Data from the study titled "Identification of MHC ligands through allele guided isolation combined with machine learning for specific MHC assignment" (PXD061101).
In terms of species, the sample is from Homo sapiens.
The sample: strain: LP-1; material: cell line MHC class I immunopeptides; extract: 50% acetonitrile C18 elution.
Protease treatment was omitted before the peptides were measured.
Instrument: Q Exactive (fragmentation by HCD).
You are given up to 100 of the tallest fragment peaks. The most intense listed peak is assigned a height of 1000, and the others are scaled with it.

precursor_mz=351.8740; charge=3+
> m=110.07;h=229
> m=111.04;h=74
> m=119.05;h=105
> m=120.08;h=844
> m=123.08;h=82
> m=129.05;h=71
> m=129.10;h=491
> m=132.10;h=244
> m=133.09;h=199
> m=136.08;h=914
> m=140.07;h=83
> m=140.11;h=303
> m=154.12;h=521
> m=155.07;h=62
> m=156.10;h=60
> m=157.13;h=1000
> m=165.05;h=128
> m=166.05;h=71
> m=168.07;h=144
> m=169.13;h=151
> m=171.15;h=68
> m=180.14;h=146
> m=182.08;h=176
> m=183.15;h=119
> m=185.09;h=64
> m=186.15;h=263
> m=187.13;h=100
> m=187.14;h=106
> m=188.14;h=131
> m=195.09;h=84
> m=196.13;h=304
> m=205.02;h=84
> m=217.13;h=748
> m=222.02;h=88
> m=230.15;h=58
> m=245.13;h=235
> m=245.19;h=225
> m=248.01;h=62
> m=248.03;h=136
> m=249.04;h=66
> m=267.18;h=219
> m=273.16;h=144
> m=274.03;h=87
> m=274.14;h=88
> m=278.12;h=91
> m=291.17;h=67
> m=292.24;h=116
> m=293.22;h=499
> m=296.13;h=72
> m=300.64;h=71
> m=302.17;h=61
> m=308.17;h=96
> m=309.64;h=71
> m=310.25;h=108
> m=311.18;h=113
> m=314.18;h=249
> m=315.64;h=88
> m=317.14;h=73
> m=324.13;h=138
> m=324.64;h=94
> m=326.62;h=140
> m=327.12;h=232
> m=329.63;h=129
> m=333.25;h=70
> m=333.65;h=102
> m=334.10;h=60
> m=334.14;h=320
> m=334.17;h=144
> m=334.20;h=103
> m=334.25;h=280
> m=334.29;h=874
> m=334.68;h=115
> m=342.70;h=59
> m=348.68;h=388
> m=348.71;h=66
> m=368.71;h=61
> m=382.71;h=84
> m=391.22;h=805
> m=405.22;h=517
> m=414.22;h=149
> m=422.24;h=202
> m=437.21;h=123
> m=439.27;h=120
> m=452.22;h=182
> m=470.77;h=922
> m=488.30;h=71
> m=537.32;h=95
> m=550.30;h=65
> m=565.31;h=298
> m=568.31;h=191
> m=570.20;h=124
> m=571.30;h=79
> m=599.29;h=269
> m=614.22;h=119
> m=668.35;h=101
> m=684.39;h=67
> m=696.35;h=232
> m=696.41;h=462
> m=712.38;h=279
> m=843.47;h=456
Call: LPFKEGHIL [near certain]
Modified residues: none | Formula: C51H80N12O12 | Precursor error: -1.6 ppm | Cleavages seen: 7 of 8 | Protein: Transforming growth factor-beta receptor-associated protein 1 (TGFBRAP1, Q8WUH2) | Observed mass: 1052.600 Da | Residues whose order the peaks leave open: G6-H7
Peak identities: 110.07 Imm-H, 120.08 Imm-F, 132.10 y1, 183.15 a2, 245.19 y2, 308.17 internal GHI, 314.18 y8+++, 324.13 internal EGH, 348.71 y6++, 405.22 b7++, 422.24 y7++, 437.21 internal EGHI, 439.27 y4, 452.22 internal KEGH, 470.77 y8++, 550.30 y5-H2O, 568.31 y5, 696.35 internal PFKEGH, 696.41 y6, 843.47 y7